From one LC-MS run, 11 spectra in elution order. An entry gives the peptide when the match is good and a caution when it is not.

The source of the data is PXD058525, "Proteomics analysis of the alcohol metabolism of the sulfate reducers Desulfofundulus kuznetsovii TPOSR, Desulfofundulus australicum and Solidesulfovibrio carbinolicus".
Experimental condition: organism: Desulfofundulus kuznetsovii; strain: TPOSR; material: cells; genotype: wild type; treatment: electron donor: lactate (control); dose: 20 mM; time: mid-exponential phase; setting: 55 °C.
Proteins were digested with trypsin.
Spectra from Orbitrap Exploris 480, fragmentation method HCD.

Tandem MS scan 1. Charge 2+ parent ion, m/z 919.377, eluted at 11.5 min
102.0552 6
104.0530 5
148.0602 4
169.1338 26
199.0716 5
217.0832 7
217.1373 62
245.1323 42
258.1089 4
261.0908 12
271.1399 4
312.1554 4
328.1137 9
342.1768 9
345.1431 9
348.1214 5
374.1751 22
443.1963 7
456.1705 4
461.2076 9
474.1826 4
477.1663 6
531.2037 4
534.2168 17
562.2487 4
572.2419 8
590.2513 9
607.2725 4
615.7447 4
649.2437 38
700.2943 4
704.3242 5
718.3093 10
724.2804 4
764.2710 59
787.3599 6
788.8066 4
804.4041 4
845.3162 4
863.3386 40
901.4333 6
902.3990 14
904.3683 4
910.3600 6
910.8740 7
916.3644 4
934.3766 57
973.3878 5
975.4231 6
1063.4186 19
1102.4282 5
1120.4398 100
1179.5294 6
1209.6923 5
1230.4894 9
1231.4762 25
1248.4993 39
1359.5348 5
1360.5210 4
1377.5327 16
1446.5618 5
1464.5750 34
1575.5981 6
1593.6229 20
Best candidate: LMESEQGEAVDDRDDE
ID confidence: 0.99
Observed mass: 1836.739 Da
Ions assigned:
102.0552 6 Imm-E
104.0530 5 Imm-M
148.0602 4 y1
169.1338 26 n/a
199.0716 5 internal ES-H2O
217.0832 7 internal ES
217.1373 62 a2
245.1323 42 b2
258.1089 4 internal EQ
261.0908 12 internal ME
271.1399 4 n/a
312.1554 4 n/a
328.1137 9 n/a
342.1768 9 n/a
345.1431 9 internal SEQ
348.1214 5 internal MES
374.1751 22 b3
443.1963 7 b4-H2O
456.1705 4 n/a
461.2076 9 b4
474.1826 4 internal ESEQ
477.1663 6 internal MESE
531.2037 4 n/a
534.2168 17 y4
562.2487 4 n/a
572.2419 8 b5-H2O
590.2513 9 b5
607.2725 4 n/a
615.7447 4 y11-H2O(2+)
649.2437 38 y5
700.2943 4 b6-H2O
704.3242 5 n/a
718.3093 10 b6
724.2804 4 y13-NH3(2+)
764.2710 59 y6
787.3599 6 n/a
788.8066 4 y14-NH3(2+)
804.4041 4 n/a
845.3162 4 n/a
863.3386 40 y7
901.4333 6 n/a
902.3990 14 n/a
904.3683 4 b8
910.3600 6 n/a
910.8740 7 n/a
916.3644 4 y8-H2O
934.3766 57 y8
973.3878 5 n/a
975.4231 6 n/a
1063.4186 19 y9
1102.4282 5 y10-H2O
1120.4398 100 y10
1179.5294 6 n/a
1209.6923 5 n/a
1230.4894 9 y11-H2O
1231.4762 25 y11-NH3
1248.4993 39 y11
1359.5348 5 y12-H2O
1360.5210 4 y12-NH3
1377.5327 16 y12
1446.5618 5 y13-H2O
1464.5750 34 y13
1575.5981 6 y14-H2O
1593.6229 20 y14

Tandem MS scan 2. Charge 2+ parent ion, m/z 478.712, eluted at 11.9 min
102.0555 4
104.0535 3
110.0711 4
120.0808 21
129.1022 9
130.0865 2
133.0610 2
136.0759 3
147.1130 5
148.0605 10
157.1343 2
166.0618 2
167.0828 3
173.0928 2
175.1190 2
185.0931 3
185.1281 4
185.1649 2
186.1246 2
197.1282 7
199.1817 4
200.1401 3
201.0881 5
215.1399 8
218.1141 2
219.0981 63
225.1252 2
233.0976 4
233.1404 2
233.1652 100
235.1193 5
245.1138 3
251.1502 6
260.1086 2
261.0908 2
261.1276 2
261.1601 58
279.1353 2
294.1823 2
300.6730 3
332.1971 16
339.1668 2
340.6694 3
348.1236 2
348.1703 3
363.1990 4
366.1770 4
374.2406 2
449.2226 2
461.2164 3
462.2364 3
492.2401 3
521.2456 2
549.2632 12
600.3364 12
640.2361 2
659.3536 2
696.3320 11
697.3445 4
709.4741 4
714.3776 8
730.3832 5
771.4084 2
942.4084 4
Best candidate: EMFGESTR
ID confidence: 0.70
Competing matches: none of these, probability 0.30
Observed mass: 955.409 Da
Ions assigned:
102.0555 4 a1
104.0535 3 Imm-M
110.0711 4 n/a
120.0808 21 Imm-F
129.1022 9 n/a
130.0865 2 n/a
133.0610 2 n/a
136.0759 3 n/a
147.1130 5 n/a
148.0605 10 n/a
157.1343 2 n/a
166.0618 2 n/a
167.0828 3 n/a
173.0928 2 n/a
175.1190 2 y1
185.0931 3 n/a
185.1281 4 n/a
185.1649 2 n/a
186.1246 2 n/a
197.1282 7 n/a
199.1817 4 n/a
200.1401 3 n/a
201.0881 5 n/a
215.1399 8 n/a
218.1141 2 n/a
219.0981 63 n/a
225.1252 2 n/a
233.0976 4 a2
233.1404 2 n/a
233.1652 100 n/a
235.1193 5 n/a
245.1138 3 n/a
251.1502 6 n/a
260.1086 2 n/a
261.0908 2 b2
261.1276 2 n/a
261.1601 58 n/a
279.1353 2 n/a
294.1823 2 n/a
300.6730 3 n/a
332.1971 16 n/a
339.1668 2 n/a
340.6694 3 n/a
348.1236 2 n/a
348.1703 3 n/a
363.1990 4 y3
366.1770 4 n/a
374.2406 2 n/a
449.2226 2 n/a
461.2164 3 n/a
462.2364 3 n/a
492.2401 3 y4
521.2456 2 n/a
549.2632 12 y5
600.3364 12 n/a
640.2361 2 n/a
659.3536 2 n/a
696.3320 11 y6
697.3445 4 n/a
709.4741 4 n/a
714.3776 8 n/a
730.3832 5 n/a
771.4084 2 n/a
942.4084 4 n/a

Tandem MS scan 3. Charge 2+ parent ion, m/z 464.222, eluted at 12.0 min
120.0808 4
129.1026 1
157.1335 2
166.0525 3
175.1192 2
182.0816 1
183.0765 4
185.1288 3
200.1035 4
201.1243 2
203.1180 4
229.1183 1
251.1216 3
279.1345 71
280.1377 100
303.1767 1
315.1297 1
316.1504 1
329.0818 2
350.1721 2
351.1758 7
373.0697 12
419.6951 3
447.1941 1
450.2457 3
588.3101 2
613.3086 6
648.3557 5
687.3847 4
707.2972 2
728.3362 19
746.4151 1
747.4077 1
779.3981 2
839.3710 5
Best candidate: AQDYFQR
ID confidence: 0.90
Observed mass: 926.429 Da
Ions assigned:
120.0808 4 Imm-F
129.1026 1 n/a
157.1335 2 n/a
166.0525 3 n/a
175.1192 2 y1
182.0816 1 n/a
183.0765 4 b2-NH3
185.1288 3 n/a
200.1035 4 b2
201.1243 2 n/a
203.1180 4 n/a
229.1183 1 n/a
251.1216 3 n/a
279.1345 71 n/a
280.1377 100 n/a
303.1767 1 y2
315.1297 1 b3
316.1504 1 n/a
329.0818 2 n/a
350.1721 2 n/a
351.1758 7 n/a
373.0697 12 n/a
419.6951 3 y6-H2O(2+)
447.1941 1 n/a
450.2457 3 y3
588.3101 2 n/a
613.3086 6 y4
648.3557 5 n/a
687.3847 4 n/a
707.2972 2 n/a
728.3362 19 y5
746.4151 1 n/a
747.4077 1 n/a
779.3981 2 n/a
839.3710 5 y6-NH3

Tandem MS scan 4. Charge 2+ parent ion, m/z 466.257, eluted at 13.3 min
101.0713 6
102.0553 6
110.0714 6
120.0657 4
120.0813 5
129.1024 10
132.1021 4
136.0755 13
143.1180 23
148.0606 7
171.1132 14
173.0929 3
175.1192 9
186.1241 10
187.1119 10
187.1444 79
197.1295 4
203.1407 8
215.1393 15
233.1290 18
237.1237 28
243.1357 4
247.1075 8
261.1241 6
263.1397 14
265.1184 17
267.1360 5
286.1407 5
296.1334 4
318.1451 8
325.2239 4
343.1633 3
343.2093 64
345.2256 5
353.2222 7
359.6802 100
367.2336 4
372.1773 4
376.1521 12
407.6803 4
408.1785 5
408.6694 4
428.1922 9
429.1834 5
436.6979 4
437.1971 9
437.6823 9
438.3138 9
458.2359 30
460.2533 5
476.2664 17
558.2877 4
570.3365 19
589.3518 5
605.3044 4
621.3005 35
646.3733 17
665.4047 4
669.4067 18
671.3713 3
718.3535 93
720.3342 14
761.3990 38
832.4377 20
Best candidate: VADGIMVAR
ID confidence: 0.98
Observed mass: 930.499 Da
Ions assigned:
101.0713 6 n/a
102.0553 6 n/a
110.0714 6 n/a
120.0657 4 n/a
120.0813 5 n/a
129.1024 10 n/a
132.1021 4 n/a
136.0755 13 n/a
143.1180 23 a2
148.0606 7 n/a
171.1132 14 b2
173.0929 3 n/a
175.1192 9 y1
186.1241 10 n/a
187.1119 10 n/a
187.1444 79 n/a
197.1295 4 n/a
203.1407 8 n/a
215.1393 15 n/a
233.1290 18 n/a
237.1237 28 n/a
243.1357 4 n/a
247.1075 8 n/a
261.1241 6 n/a
263.1397 14 n/a
265.1184 17 n/a
267.1360 5 n/a
286.1407 5 b3
296.1334 4 n/a
318.1451 8 n/a
325.2239 4 n/a
343.1633 3 b4
343.2093 64 n/a
345.2256 5 y3
353.2222 7 n/a
359.6802 100 n/a
367.2336 4 n/a
372.1773 4 n/a
376.1521 12 n/a
407.6803 4 n/a
408.1785 5 n/a
408.6694 4 n/a
428.1922 9 n/a
429.1834 5 n/a
436.6979 4 n/a
437.1971 9 n/a
437.6823 9 n/a
438.3138 9 n/a
458.2359 30 n/a
460.2533 5 n/a
476.2664 17 y4
558.2877 4 n/a
570.3365 19 n/a
589.3518 5 y5
605.3044 4 n/a
621.3005 35 n/a
646.3733 17 y6
665.4047 4 n/a
669.4067 18 n/a
671.3713 3 n/a
718.3535 93 n/a
720.3342 14 n/a
761.3990 38 y7
832.4377 20 y8

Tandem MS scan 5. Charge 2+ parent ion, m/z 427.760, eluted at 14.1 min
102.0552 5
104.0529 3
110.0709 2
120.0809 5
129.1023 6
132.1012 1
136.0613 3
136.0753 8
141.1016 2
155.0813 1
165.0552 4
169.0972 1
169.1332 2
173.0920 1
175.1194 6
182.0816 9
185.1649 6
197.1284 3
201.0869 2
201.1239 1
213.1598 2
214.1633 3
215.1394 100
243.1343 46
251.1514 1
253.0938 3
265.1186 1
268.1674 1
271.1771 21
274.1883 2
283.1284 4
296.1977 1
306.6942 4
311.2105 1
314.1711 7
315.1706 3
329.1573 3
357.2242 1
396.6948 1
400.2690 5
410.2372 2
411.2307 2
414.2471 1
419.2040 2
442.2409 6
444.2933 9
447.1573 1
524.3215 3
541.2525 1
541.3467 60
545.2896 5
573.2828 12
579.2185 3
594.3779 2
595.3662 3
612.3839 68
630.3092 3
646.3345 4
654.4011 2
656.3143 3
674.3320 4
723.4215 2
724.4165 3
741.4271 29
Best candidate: IEAPGLVR
ID confidence: 0.90
Observed mass: 853.505 Da
Ions assigned:
102.0552 5 Imm-E
104.0529 3 n/a
110.0709 2 n/a
120.0809 5 n/a
129.1023 6 n/a
132.1012 1 n/a
136.0613 3 n/a
136.0753 8 n/a
141.1016 2 internal AP-CO
155.0813 1 internal PG
165.0552 4 n/a
169.0972 1 internal AP
169.1332 2 n/a
173.0920 1 internal EA-CO
175.1194 6 y1
182.0816 9 n/a
185.1649 6 internal LV-CO
197.1284 3 n/a
201.0869 2 internal EA
201.1239 1 n/a
213.1598 2 internal LV
214.1633 3 n/a
215.1394 100 a2
243.1343 46 b2
251.1514 1 n/a
253.0938 3 n/a
265.1186 1 n/a
268.1674 1 internal PGL
271.1771 21 y5(2+)
274.1883 2 y2
283.1284 4 n/a
296.1977 1 n/a
306.6942 4 y6(2+)
311.2105 1 n/a
314.1711 7 b3
315.1706 3 n/a
329.1573 3 n/a
357.2242 1 n/a
396.6948 1 n/a
400.2690 5 n/a
410.2372 2 n/a
411.2307 2 n/a
414.2471 1 n/a
419.2040 2 n/a
442.2409 6 n/a
444.2933 9 y4
447.1573 1 n/a
524.3215 3 y5-NH3
541.2525 1 n/a
541.3467 60 y5
545.2896 5 n/a
573.2828 12 n/a
579.2185 3 n/a
594.3779 2 n/a
595.3662 3 n/a
612.3839 68 y6
630.3092 3 n/a
646.3345 4 n/a
654.4011 2 n/a
656.3143 3 n/a
674.3320 4 n/a
723.4215 2 y7-H2O
724.4165 3 n/a
741.4271 29 y7

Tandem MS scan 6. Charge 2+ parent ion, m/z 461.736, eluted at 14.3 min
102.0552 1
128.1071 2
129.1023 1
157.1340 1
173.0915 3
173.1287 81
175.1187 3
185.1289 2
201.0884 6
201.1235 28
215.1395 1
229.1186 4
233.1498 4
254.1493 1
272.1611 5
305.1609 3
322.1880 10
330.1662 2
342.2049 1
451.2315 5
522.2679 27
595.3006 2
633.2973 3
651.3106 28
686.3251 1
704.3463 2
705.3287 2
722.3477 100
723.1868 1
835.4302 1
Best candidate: SLAEAEFR
ID confidence: 0.98
Observed mass: 921.457 Da
Ions assigned:
102.0552 1 Imm-E
128.1071 2 n/a
129.1023 1 n/a
157.1340 1 internal LA-CO
173.0915 3 internal AE-CO
173.1287 81 a2
175.1187 3 y1
185.1289 2 internal LA
201.0884 6 internal AE
201.1235 28 b2
215.1395 1 n/a
229.1186 4 n/a
233.1498 4 n/a
254.1493 1 b3-H2O
272.1611 5 b3
305.1609 3 y2-NH3
322.1880 10 y2
330.1662 2 n/a
342.2049 1 n/a
451.2315 5 y3
522.2679 27 y4
595.3006 2 n/a
633.2973 3 y5-H2O
651.3106 28 y5
686.3251 1 n/a
704.3463 2 n/a
705.3287 2 n/a
722.3477 100 y6
723.1868 1 n/a
835.4302 1 y7

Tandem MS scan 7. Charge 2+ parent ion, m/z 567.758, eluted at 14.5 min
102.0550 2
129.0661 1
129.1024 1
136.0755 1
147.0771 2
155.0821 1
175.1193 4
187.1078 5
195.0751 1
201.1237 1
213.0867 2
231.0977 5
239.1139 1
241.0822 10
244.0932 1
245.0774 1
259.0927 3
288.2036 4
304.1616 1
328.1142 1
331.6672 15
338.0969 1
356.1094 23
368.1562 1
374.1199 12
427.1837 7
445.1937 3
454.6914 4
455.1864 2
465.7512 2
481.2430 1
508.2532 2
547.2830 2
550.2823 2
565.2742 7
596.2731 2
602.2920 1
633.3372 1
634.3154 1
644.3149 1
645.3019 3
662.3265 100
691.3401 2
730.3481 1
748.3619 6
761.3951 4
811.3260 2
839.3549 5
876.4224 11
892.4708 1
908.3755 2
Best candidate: EEDVPGGFER
ID confidence: 0.99
Observed mass: 1133.501 Da
Ions assigned:
102.0550 2 a1
129.0661 1 n/a
129.1024 1 n/a
136.0755 1 n/a
147.0771 2 n/a
155.0821 1 internal PG
175.1193 4 y1
187.1078 5 n/a
195.0751 1 n/a
201.1237 1 n/a
213.0867 2 n/a
231.0977 5 a2
239.1139 1 n/a
241.0822 10 b2-H2O
244.0932 1 n/a
245.0774 1 internal ED
259.0927 3 b2
288.2036 4 n/a
304.1616 1 y2
328.1142 1 n/a
331.6672 15 y6(2+)
338.0969 1 n/a
356.1094 23 b3-H2O
368.1562 1 n/a
374.1199 12 b3
427.1837 7 n/a
445.1937 3 n/a
454.6914 4 n/a
455.1864 2 n/a
465.7512 2 n/a
481.2430 1 n/a
508.2532 2 y4
547.2830 2 n/a
550.2823 2 n/a
565.2742 7 y5
596.2731 2 n/a
602.2920 1 n/a
633.3372 1 n/a
634.3154 1 n/a
644.3149 1 y6-H2O
645.3019 3 y6-NH3
662.3265 100 y6
691.3401 2 n/a
730.3481 1 n/a
748.3619 6 n/a
761.3951 4 y7
811.3260 2 n/a
839.3549 5 n/a
876.4224 11 y8
892.4708 1 n/a
908.3755 2 n/a

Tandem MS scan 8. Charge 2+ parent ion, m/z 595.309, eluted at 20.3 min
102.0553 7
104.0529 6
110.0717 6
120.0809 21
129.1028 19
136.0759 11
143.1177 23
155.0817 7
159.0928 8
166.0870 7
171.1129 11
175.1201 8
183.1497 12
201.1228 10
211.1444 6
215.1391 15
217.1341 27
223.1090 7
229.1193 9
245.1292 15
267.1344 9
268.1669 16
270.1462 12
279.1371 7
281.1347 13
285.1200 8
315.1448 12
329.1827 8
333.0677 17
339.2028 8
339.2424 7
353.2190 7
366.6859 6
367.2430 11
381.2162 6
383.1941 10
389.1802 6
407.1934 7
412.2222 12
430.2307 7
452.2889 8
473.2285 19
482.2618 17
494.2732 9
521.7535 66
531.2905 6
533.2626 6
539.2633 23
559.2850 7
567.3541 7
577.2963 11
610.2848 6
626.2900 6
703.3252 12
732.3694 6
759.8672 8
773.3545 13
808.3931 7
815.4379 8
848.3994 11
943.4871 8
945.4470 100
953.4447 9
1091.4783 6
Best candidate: no peptide assigned
Observed mass: 1188.603 Da

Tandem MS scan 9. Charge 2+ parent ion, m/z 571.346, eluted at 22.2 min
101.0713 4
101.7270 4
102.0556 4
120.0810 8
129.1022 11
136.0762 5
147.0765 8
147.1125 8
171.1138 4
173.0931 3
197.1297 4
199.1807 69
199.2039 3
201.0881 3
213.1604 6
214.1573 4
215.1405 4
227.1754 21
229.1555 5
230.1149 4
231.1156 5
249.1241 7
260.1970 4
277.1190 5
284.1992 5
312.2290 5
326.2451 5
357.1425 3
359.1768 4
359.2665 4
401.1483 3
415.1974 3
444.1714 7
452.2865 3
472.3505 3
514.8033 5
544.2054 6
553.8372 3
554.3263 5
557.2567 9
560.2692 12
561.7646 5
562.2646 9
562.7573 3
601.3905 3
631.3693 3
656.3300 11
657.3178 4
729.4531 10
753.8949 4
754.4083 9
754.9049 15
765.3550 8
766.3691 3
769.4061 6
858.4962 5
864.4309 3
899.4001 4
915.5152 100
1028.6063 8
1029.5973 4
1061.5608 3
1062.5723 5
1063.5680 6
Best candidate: LIGEQEIVIK
ID confidence: 0.99
Observed mass: 1140.677 Da
Ions assigned:
101.0713 4 Imm-Q
101.7270 4 n/a
102.0556 4 Imm-E
120.0810 8 n/a
129.1022 11 y1-H2O
136.0762 5 n/a
147.0765 8 n/a
147.1125 8 y1
171.1138 4 internal IG
173.0931 3 n/a
197.1297 4 n/a
199.1807 69 a2
199.2039 3 n/a
201.0881 3 n/a
213.1604 6 internal IV
214.1573 4 n/a
215.1405 4 n/a
227.1754 21 b2
229.1555 5 n/a
230.1149 4 n/a
231.1156 5 n/a
249.1241 7 n/a
260.1970 4 y2
277.1190 5 n/a
284.1992 5 b3
312.2290 5 n/a
326.2451 5 internal IVI
357.1425 3 n/a
359.1768 4 n/a
359.2665 4 y3
401.1483 3 n/a
415.1974 3 n/a
444.1714 7 internal GEQE
452.2865 3 n/a
472.3505 3 y4
514.8033 5 y9(2+)
544.2054 6 n/a
553.8372 3 n/a
554.3263 5 n/a
557.2567 9 n/a
560.2692 12 n/a
561.7646 5 n/a
562.2646 9 n/a
562.7573 3 n/a
601.3905 3 y5
631.3693 3 n/a
656.3300 11 n/a
657.3178 4 n/a
729.4531 10 y6
753.8949 4 n/a
754.4083 9 n/a
754.9049 15 n/a
765.3550 8 n/a
766.3691 3 n/a
769.4061 6 n/a
858.4962 5 y7
864.4309 3 n/a
899.4001 4 n/a
915.5152 100 y8
1028.6063 8 y9
1029.5973 4 n/a
1061.5608 3 n/a
1062.5723 5 n/a
1063.5680 6 n/a

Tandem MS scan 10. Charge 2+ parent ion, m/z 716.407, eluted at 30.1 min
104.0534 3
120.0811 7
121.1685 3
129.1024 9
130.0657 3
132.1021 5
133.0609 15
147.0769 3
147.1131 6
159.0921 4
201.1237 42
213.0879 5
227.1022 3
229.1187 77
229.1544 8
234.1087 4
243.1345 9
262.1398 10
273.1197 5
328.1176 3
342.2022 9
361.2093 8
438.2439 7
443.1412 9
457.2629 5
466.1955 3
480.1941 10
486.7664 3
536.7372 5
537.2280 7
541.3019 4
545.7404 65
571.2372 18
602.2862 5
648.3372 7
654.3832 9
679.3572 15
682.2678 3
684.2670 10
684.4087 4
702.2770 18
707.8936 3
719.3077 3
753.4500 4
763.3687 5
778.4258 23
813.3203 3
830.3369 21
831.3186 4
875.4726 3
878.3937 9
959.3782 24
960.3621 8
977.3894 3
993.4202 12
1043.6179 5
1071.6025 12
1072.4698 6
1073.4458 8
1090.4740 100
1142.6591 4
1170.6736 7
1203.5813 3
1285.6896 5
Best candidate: RLFFDVPPVVDK
ID confidence: 0.90
Observed mass: 1430.799 Da
Ions assigned:
104.0534 3 n/a
120.0811 7 Imm-F
121.1685 3 n/a
129.1024 9 y1-H2O
130.0657 3 n/a
132.1021 5 n/a
133.0609 15 n/a
147.0769 3 n/a
147.1131 6 y1
159.0921 4 n/a
201.1237 42 n/a
213.0879 5 n/a
227.1022 3 n/a
229.1187 77 n/a
229.1544 8 n/a
234.1087 4 n/a
243.1345 9 n/a
262.1398 10 y2
273.1197 5 n/a
328.1176 3 n/a
342.2022 9 n/a
361.2093 8 y3
438.2439 7 b7(2+)
443.1412 9 n/a
457.2629 5 n/a
466.1955 3 n/a
480.1941 10 n/a
486.7664 3 b8(2+)
536.7372 5 n/a
537.2280 7 n/a
541.3019 4 n/a
545.7404 65 n/a
571.2372 18 n/a
602.2862 5 n/a
648.3372 7 n/a
654.3832 9 y6
679.3572 15 b5
682.2678 3 n/a
684.2670 10 n/a
684.4087 4 n/a
702.2770 18 n/a
707.8936 3 precursor-NH3(2+)
719.3077 3 n/a
753.4500 4 y7
763.3687 5 n/a
778.4258 23 b6
813.3203 3 n/a
830.3369 21 n/a
831.3186 4 n/a
875.4726 3 b7
878.3937 9 n/a
959.3782 24 n/a
960.3621 8 n/a
977.3894 3 n/a
993.4202 12 n/a
1043.6179 5 n/a
1071.6025 12 b9
1072.4698 6 n/a
1073.4458 8 n/a
1090.4740 100 n/a
1142.6591 4 n/a
1170.6736 7 b10
1203.5813 3 n/a
1285.6896 5 b11

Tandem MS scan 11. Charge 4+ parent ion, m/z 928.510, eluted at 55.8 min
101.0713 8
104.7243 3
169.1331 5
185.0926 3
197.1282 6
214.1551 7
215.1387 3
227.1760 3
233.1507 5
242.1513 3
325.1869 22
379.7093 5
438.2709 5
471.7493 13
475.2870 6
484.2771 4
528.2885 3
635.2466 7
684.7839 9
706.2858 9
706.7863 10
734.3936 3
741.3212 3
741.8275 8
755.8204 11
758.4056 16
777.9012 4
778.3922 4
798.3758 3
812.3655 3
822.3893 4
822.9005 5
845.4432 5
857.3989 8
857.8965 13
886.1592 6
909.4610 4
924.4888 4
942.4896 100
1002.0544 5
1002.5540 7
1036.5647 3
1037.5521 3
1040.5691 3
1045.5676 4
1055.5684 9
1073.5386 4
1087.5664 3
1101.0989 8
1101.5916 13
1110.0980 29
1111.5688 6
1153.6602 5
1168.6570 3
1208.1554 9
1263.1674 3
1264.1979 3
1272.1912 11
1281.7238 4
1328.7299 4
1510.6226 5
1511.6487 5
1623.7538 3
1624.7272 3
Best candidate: EIAGILKEWIQKGEFFLSEPVKLLPSPADGLTGK
ID confidence: 0.90
Observed mass: 3710.011 Da
Ions assigned:
101.0713 8 Imm-Q
104.7243 3 n/a
169.1331 5 internal PV-CO
185.0926 3 internal PS
197.1282 6 internal PV
214.1551 7 internal IQ-CO
215.1387 3 a2
227.1760 3 internal IL
233.1507 5 n/a
242.1513 3 internal IQ
325.1869 22 n/a
379.7093 5 y8(2+)
438.2709 5 n/a
471.7493 13 y10(2+)
475.2870 6 y5
484.2771 4 b5
528.2885 3 y11(2+)
635.2466 7 n/a
684.7839 9 n/a
706.2858 9 n/a
706.7863 10 n/a
734.3936 3 n/a
741.3212 3 n/a
741.8275 8 n/a
755.8204 11 n/a
758.4056 16 y8
777.9012 4 n/a
778.3922 4 n/a
798.3758 3 n/a
812.3655 3 n/a
822.3893 4 n/a
822.9005 5 n/a
845.4432 5 y9
857.3989 8 n/a
857.8965 13 n/a
886.1592 6 b23(3+)
909.4610 4 n/a
924.4888 4 y10-H2O
942.4896 100 y10
1002.0544 5 b17(2+)
1002.5540 7 b17(2+) iso1
1036.5647 3 b18-H2O(2+)
1037.5521 3 y11-H2O
1040.5691 3 b9
1045.5676 4 b18(2+)
1055.5684 9 y11
1073.5386 4 n/a
1087.5664 3 n/a
1101.0989 8 b19-H2O(2+)
1101.5916 13 b19-NH3(2+)
1110.0980 29 b19(2+)
1111.5688 6 n/a
1153.6602 5 b10
1168.6570 3 y12
1208.1554 9 b21(2+)
1263.1674 3 n/a
1264.1979 3 n/a
1272.1912 11 b22(2+)
1281.7238 4 b11
1328.7299 4 b23(2+)
1510.6226 5 n/a
1511.6487 5 n/a
1623.7538 3 n/a
1624.7272 3 n/a